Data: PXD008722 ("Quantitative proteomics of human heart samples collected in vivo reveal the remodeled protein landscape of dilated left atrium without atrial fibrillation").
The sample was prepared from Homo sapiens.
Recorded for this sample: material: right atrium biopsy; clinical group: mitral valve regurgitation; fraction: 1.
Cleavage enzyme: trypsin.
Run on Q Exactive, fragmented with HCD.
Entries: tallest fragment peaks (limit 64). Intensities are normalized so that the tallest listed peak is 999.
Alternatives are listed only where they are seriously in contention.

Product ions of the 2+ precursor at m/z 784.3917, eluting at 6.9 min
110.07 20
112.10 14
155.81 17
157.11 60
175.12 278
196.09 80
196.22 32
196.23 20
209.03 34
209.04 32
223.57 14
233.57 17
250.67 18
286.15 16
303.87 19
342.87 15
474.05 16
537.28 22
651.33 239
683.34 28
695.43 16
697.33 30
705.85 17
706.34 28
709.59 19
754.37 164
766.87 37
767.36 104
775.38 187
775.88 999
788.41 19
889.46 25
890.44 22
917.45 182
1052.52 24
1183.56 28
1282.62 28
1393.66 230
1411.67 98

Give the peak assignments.
y1 (175.12); y6 (651.33); y10 (1052.52); y11 (1183.56); y12 (1282.62); y13 (1411.67); y13 2+ (706.34); b2 (286.15); b7 (788.41); b8 (917.45); b13 (1393.66); b13 2+ (697.33); y1-H2O (157.11); a8 (889.46); precursor-H2O 2+ (775.38); precursor-NH3 2+ (775.88); Imm-H (110.07)

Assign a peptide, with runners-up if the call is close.
- REVMGSKEPNAGHR (confidence 0.99)